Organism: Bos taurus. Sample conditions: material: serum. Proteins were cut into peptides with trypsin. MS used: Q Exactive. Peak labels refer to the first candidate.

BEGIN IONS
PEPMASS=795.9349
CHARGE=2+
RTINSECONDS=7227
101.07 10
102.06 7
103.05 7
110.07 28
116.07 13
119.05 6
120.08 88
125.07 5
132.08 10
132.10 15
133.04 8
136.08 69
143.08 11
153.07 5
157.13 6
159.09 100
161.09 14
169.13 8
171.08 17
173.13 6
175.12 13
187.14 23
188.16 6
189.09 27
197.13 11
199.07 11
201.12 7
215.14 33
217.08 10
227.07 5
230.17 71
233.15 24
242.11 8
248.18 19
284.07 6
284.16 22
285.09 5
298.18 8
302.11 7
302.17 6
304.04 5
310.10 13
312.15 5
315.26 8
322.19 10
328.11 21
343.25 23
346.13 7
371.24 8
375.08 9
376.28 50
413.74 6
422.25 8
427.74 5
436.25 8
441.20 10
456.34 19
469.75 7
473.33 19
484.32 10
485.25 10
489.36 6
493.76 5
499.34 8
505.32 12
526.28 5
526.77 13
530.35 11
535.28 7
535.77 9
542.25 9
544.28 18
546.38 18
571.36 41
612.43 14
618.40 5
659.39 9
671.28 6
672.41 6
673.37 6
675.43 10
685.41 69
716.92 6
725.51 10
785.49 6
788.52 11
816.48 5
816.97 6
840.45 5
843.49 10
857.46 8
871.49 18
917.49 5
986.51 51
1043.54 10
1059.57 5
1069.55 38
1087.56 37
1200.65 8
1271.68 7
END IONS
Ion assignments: 132.10 y1+ | 233.15 y2+ | 343.25 b1+ | 456.34 b2+ | 571.36 b3+ | 685.41 b4+ | 871.49 b5+ | 986.51 b6+ | 1087.56 b7+ | 1200.65 b8+ | 1271.68 b9+ | 215.14 y2-H2O+ | 302.17 y3-H2O+ | 1069.55 b7-H2O+ | 315.26 a1+ | 843.49 a5+ | 1059.57 a7+ | 159.09 imm W | 230.17 whole tag
Rank 1: [+229.1629]-LLDNWDTLASTL
How sure: 0.99
Modifications: a TMT 6/10/11-plex tag on the N-terminus
Elemental formula: C69[13C]4H116N15[15N]O23
Calculated monoisotopic mass: 1589.8504 Da
Bonds covered: 11 of 11
From protein: Apolipoprotein A-I (APOA1, P15497)
Protein positions: 69-80
Taxon: Bos taurus
Observed mass: 1589.855 Da
Peptide ends: one end was not made by the enzyme
Stretches of unproven order: none